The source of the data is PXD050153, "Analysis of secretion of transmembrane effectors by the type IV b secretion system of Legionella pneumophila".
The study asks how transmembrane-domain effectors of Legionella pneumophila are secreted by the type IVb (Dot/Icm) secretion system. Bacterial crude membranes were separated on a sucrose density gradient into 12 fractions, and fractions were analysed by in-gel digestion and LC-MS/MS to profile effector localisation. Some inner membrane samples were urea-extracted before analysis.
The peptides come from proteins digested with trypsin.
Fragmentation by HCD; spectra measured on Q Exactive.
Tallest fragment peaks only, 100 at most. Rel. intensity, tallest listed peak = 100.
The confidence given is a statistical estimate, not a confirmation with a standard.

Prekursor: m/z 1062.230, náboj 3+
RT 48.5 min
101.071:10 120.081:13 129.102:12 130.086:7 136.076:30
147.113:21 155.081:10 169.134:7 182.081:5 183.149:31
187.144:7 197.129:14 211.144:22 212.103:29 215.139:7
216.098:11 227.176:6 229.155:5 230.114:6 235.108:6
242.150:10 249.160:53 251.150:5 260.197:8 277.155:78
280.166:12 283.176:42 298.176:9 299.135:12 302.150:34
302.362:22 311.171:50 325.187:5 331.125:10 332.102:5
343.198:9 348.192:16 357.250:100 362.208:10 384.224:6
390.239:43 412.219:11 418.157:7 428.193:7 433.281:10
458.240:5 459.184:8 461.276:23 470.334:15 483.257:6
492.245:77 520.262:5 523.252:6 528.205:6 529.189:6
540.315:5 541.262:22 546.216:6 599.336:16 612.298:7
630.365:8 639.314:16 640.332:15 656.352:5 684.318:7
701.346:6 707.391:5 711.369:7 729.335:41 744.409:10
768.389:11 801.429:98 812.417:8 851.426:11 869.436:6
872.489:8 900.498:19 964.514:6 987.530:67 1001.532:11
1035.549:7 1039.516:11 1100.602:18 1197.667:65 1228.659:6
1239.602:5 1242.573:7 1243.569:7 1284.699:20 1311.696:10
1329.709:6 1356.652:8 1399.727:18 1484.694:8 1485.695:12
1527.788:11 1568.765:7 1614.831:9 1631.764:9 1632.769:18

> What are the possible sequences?
YIIAPSNLEVGATIQSGADSPISVGNC[Carbamidomethyl]LPLK, probability 99%

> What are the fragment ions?
357.250 y3
801.429 y7
277.155 b2
987.530 y9
1197.667 y11
249.160 a2
390.239 b3
183.149 int. PI-CO
136.076 imm Y
212.103 int. GAT-H2O
461.276 b4
541.262 int. PSNLE
211.144 int. PI
147.113 y1
1284.699 y12
900.498 y8
1100.602 b10
1399.727 y13
599.336 y11++
640.332 int. PSNLEV
470.334 y4
197.129 int. TI-H2O
280.166 int. SPI-H2O
129.102 y1-H2O
299.135 int. PSN
216.098 int. QS
412.219 int. PSNL
1001.532 b9
1527.788 y15
433.281 a4
242.150 int. IQ
101.071 imm Q
331.125 int. SGAD
1311.696 b13-H2O
744.409 y6
343.198 int. TIQ
1614.831 y16
298.176 int. SPI
872.489 b8
630.365 y5
260.197 y2
130.086 y1-NH3
215.139 int. TI
187.144 int. TI-CO
227.176 int. II
1329.709 b13
1228.659 b12
230.114 int. GAT
325.187 int. TIQ-H2O
540.315 b5-H2O
332.102 int. GNC[Carbamidomethyl]

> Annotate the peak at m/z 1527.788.
The peak at m/z 1527.788 is assigned to y15, which represents the last 15 residues (GADSPISVGNCLPLK), charge 1+.

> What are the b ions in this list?
b2, b3, b4, b8, b9, b10, b12 and b13.